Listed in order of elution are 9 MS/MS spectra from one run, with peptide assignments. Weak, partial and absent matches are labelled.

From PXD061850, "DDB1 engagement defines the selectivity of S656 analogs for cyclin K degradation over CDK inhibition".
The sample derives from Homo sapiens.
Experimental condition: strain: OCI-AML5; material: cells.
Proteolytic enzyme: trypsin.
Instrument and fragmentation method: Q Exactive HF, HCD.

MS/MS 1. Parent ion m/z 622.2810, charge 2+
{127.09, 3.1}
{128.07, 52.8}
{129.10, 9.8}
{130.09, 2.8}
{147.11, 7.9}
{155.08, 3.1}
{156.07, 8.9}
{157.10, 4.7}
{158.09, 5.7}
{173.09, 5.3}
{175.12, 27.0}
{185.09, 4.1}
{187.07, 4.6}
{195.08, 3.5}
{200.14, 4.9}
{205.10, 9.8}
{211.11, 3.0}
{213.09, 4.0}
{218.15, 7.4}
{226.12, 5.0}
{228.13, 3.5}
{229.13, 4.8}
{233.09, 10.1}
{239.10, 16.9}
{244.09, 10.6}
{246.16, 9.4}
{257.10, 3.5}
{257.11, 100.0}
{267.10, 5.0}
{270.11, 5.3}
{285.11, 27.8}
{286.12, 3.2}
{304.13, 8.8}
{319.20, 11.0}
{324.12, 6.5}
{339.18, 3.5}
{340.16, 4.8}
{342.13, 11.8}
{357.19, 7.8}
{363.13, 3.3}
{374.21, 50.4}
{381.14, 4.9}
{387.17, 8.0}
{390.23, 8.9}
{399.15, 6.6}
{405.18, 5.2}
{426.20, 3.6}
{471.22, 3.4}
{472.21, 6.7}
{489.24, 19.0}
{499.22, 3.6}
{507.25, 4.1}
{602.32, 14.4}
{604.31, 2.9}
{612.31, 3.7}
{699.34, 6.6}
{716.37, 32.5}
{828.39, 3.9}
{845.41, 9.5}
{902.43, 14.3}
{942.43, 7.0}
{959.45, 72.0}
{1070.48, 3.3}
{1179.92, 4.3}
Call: (+26.02)-EEGGENLDQAR
Confidence: 0.90
Mass error: -0.2 ppm
Explained intensity: 74%
Ion assignments:
y1: 175.12
y2: 246.16
y3: 374.21
y4: 489.24
y5: 602.32
y6: 716.37
y7: 845.41
y8: 902.43
y9: 959.45
b1: 156.07
b2: 285.11
b3: 342.13
b4: 399.15
y1-NH3: 158.09
y2-NH3: 229.13
y3-NH3: 357.19
y4-NH3: 472.21
y6-NH3: 699.34
y7-NH3: 828.39
y9-NH3: 942.43
y10-H2O: 1070.48
b2-H2O: 267.10
b3-H2O: 324.12
b4-H2O: 381.14
a1: 128.07
a2: 257.11
internal EG: 187.07
internal NL-CO: 200.14
internal NL: 228.13
internal EN: 244.09
internal NLDQ: 471.22

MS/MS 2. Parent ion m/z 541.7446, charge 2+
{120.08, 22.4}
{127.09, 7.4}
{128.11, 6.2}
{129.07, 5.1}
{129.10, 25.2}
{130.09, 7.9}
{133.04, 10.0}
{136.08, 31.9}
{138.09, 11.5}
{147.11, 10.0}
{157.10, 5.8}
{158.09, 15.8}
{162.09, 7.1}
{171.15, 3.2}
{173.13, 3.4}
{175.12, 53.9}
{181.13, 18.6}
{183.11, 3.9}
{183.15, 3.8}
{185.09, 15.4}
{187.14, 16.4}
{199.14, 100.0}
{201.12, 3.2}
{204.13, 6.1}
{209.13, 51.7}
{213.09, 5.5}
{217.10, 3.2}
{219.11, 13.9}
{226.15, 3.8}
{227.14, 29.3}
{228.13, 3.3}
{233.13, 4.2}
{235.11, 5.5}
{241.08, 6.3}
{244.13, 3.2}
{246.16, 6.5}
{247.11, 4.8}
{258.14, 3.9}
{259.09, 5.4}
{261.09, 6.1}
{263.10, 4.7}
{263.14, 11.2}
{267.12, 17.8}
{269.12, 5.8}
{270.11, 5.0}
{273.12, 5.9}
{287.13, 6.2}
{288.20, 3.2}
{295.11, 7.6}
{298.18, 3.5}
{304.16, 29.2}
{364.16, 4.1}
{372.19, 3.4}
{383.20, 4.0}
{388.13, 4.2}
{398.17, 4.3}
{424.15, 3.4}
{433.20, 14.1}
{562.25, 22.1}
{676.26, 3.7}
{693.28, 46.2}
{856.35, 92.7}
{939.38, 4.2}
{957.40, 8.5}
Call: (+26.02)-VTYMEEER
Confidence: 0.90
Mass error: -0.3 ppm
Explained intensity: 65%
Ion assignments:
y1: 175.12
y2: 304.16
y3: 433.20
y4: 562.25
y5: 693.28
y6: 856.35
y7: 957.40
b2: 227.14
y1-NH3: 158.09
y2-NH3: 287.13
y5-NH3: 676.26
y7-H2O: 939.38
b2-H2O: 209.13
b3-H2O: 372.19
a2: 199.14
internal EE-H2O: 241.08
internal EE: 259.09
internal ME: 261.09
internal YM-CO: 267.12
internal YM: 295.11
internal EEE: 388.13
internal YME: 424.15
imm(Y): 136.08

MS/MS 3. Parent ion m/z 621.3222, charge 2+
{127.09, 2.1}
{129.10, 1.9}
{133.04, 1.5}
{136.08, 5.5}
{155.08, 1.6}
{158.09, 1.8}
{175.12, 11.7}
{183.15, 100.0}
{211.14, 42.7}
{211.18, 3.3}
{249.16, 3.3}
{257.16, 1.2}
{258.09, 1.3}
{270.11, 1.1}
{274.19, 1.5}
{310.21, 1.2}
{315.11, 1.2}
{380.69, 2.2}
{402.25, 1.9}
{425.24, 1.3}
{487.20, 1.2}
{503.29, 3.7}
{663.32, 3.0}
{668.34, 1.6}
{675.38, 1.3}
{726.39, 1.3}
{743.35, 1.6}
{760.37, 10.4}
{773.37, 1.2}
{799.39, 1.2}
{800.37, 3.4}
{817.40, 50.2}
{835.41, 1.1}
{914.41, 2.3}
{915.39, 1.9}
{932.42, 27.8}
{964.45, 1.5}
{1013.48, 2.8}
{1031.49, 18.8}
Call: (+26.02)-ALVDGPC(+57.02)TQVR
Confidence: 0.85
Mass error: +5.2 ppm
Explained intensity: 93%
Ion assignments:
y1: 175.12
y2: 274.19
y3: 402.25
y4: 503.29
y5: 663.32
y6: 760.37
y6²⁺: 380.69
y7: 817.40
y8: 932.42
y9: 1031.49
b2: 211.14
b3: 310.21
b4: 425.24
y1-NH3: 158.09
y2-NH3: 257.16
y6-NH3: 743.35
y7-H2O: 799.39
y7-NH3: 800.37
y8-H2O: 914.41
y8-NH3: 915.39
y9-H2O: 1013.48
a2: 183.15
internal GP-CO: 127.09
internal GP: 155.08
internal PC(+57.02): 258.09
internal DGP: 270.11
internal GPC(+57.02): 315.11
internal PC(+57.02)TQ: 487.20
imm(C(cam)): 133.04

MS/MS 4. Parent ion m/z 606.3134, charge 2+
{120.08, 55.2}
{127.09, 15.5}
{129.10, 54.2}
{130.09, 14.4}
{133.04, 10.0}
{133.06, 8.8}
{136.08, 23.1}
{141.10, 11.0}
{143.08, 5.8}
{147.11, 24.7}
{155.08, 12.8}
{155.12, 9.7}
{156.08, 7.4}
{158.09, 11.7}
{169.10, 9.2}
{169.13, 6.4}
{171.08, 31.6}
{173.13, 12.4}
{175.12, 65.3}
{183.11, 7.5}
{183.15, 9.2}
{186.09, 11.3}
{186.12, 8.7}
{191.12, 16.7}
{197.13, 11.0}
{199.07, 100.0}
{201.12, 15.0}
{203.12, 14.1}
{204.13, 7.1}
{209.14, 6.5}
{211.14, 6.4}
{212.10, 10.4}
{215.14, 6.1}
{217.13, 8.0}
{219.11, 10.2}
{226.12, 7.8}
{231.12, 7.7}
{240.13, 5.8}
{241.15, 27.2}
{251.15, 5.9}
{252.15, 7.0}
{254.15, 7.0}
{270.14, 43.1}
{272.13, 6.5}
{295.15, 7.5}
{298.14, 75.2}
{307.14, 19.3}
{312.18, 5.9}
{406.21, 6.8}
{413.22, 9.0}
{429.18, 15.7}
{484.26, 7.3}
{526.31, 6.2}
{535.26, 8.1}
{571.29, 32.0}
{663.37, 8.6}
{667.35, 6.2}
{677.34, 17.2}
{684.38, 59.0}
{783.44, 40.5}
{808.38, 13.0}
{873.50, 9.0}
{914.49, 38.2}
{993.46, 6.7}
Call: (+26.02)-DGVMVLSATHR
Confidence: 0.85
Mass error: -0.5 ppm
Explained intensity: 53%
Ion assignments:
y1: 175.12
y2: 312.18
y3: 413.22
y4: 484.26
y5: 571.29
y6: 684.38
y7: 783.44
y8: 914.49
b2: 199.07
b3: 298.14
b4: 429.18
y1-NH3: 158.09
y2-NH3: 295.15
y6-NH3: 667.35
a2: 171.08
a3: 270.14
internal LS-CO: 173.13
internal LS-H2O: 183.11
internal LS: 201.12
internal VM-CO: 203.12
internal VM: 231.12

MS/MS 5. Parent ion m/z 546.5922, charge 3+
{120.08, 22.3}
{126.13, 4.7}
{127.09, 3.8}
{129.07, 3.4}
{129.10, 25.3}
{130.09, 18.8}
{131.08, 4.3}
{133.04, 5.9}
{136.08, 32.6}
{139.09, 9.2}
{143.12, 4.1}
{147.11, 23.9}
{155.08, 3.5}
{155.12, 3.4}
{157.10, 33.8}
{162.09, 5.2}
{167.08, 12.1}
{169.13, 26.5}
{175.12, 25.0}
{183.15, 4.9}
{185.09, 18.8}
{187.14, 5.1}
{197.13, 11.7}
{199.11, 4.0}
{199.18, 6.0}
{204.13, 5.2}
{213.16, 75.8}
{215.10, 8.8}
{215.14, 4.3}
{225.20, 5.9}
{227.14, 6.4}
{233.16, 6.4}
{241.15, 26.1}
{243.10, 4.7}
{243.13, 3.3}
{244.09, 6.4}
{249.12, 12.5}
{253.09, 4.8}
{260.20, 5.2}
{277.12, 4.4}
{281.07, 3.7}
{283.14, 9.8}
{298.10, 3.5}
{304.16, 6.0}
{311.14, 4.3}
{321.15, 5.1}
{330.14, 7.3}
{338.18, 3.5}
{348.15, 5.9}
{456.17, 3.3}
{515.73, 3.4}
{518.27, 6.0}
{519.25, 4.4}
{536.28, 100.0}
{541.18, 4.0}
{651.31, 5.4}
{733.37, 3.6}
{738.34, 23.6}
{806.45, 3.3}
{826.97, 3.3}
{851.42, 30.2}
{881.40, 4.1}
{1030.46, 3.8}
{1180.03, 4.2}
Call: (+26.02)-ASYFIC(+57.02)HDQETIK
Confidence: 0.85
Mass error: -0.5 ppm
Explained intensity: 30%
Ion assignments:
y1: 147.11
y2: 260.20
y6: 733.37
y8: 1030.46
y8²⁺: 515.73
b2: 185.09
b3: 348.15
y1-H2O: 129.10
y1-NH3: 130.09
b2-H2O: 167.08
b3-H2O: 330.14
a2: 157.10
internal C(+57.02)HDQ: 541.18
imm(F): 120.08
imm(C(cam)): 133.04
imm(Y): 136.08

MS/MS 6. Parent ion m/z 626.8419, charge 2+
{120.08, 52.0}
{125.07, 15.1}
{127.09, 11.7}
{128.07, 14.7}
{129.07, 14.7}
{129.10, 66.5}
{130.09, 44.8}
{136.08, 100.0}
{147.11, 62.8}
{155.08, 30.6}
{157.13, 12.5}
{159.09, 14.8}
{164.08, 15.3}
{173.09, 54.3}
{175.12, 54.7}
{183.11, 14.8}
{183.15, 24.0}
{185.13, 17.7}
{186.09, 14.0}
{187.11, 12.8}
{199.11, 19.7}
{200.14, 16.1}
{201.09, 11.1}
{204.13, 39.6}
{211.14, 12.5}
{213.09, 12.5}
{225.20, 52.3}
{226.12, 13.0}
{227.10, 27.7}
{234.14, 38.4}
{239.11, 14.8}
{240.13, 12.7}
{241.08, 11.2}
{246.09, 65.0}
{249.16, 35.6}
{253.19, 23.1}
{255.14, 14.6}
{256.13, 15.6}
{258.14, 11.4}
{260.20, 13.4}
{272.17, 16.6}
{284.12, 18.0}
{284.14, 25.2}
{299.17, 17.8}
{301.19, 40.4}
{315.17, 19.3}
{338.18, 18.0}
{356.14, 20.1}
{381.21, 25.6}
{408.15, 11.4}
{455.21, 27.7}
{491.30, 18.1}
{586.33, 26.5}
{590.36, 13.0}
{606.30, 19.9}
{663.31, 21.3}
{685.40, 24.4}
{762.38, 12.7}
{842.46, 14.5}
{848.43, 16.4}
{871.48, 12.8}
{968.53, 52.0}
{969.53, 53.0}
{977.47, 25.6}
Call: (+26.02)-ILTHVAEMQGK
Confidence: 0.80
Ion assignments:
y1: 147.11
y2: 204.13
y6: 663.31
y7: 762.38
b2: 253.19
b4: 491.30
b5: 590.36
y1-H2O: 129.10
y1-NH3: 130.09
y2-NH3: 187.11
y3-NH3: 315.17
a2: 225.20

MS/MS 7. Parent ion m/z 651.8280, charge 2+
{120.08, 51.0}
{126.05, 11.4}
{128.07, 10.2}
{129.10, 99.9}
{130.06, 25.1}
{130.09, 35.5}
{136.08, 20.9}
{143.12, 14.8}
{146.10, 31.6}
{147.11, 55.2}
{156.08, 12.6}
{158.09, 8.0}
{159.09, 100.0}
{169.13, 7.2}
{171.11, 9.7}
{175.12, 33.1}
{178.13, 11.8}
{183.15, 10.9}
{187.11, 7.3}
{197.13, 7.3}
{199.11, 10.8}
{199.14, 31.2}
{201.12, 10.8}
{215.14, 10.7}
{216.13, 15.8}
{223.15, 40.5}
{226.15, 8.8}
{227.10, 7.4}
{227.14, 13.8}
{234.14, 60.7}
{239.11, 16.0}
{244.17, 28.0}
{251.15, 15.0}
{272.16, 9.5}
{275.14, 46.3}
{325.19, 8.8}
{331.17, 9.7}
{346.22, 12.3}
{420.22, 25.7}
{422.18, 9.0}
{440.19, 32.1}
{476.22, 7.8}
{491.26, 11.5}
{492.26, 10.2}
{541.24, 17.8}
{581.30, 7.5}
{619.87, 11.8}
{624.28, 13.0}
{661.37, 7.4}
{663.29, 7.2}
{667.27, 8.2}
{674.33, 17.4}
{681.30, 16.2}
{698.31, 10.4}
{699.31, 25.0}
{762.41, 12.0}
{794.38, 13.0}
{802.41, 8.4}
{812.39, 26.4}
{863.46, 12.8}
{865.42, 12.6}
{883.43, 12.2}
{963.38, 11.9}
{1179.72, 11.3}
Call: (+26.02)-EFHTTGLAWSK
Confidence: 0.85
Mass error: +0.8 ppm
Explained intensity: 60%
Ion assignments:
y1: 147.11
y2: 234.14
y3: 420.22
y4: 491.26
y6: 661.37
y7: 762.41
y8: 863.46
b3: 440.19
b4: 541.24
b6: 699.31
b7: 812.39
b8: 883.43
y1-H2O: 129.10
y1-NH3: 130.09
y2-H2O: 216.13
b3-H2O: 422.18
b5-H2O: 624.28
b6-H2O: 681.30
b7-H2O: 794.38
b8-H2O: 865.42
a1: 128.07
a2: 275.14
internal GL-CO: 143.12
internal GL: 171.11
internal HT: 239.11
internal TGL: 272.16
imm(F): 120.08
imm(W): 159.09

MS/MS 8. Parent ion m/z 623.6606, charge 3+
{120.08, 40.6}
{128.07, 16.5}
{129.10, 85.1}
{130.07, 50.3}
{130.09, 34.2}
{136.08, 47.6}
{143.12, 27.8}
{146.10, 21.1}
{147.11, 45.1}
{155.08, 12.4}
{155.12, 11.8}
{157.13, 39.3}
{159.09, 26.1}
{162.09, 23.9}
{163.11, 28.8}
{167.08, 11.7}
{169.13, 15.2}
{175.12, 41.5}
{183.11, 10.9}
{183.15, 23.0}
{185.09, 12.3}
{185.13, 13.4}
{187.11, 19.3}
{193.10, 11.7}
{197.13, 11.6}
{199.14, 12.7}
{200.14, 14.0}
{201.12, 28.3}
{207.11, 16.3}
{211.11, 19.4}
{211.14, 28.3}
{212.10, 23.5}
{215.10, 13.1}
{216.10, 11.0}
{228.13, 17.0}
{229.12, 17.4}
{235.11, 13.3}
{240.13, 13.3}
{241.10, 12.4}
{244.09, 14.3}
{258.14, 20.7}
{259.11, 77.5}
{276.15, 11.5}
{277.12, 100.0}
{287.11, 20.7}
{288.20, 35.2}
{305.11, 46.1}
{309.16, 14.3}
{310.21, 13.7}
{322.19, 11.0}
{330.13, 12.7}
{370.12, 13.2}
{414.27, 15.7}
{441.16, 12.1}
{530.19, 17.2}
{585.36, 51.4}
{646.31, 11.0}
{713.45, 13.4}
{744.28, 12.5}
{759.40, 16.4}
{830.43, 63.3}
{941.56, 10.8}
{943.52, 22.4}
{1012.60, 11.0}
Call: (+26.02)-EMQDVDLAEVKPLVEK
Confidence: 0.90
Mass error: -0.1 ppm
Explained intensity: 32%
Ion assignments:
y1: 147.11
y2: 276.15
y5: 585.36
y6: 713.45
y8: 941.56
y9: 1012.60
b2: 287.11
b4: 530.19
b6: 744.28
y1-H2O: 129.10
y1-NH3: 130.09
y2-H2O: 258.14
y2-NH3²⁺: 130.07
a1: 128.07
a2: 259.11
internal PLV: 310.21
internal DVD: 330.13

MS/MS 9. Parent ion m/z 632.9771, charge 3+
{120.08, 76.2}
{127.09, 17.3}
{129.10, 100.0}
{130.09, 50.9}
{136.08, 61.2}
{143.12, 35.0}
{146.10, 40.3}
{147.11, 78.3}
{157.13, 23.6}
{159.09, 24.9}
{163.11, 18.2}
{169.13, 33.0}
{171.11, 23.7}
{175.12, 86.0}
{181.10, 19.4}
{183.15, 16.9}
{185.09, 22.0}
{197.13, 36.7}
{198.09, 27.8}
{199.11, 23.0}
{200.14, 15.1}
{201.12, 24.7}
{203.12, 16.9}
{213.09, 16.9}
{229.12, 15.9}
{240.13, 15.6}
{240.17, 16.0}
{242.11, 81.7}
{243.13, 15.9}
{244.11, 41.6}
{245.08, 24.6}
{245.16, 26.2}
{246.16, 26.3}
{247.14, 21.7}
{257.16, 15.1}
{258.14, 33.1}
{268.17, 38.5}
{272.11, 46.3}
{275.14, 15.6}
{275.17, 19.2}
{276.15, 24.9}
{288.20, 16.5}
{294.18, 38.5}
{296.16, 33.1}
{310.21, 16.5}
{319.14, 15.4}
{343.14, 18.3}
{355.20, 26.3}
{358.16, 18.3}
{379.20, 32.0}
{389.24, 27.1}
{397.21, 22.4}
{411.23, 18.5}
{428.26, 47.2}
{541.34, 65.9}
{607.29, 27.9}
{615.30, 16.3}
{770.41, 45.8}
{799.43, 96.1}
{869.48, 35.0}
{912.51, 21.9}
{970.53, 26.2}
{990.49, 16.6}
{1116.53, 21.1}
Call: (+26.02)-NMAILDPPDADHLYSAK
Confidence: 0.40
Ion assignments:
y1: 147.11
y10: 1116.53
y11²⁺: 607.29
b2: 272.11
b3: 343.14
y1-H2O: 129.10
y1-NH3: 130.09
y2-H2O: 200.14
y2-NH3: 201.12
a2: 244.11
imm(Y): 136.08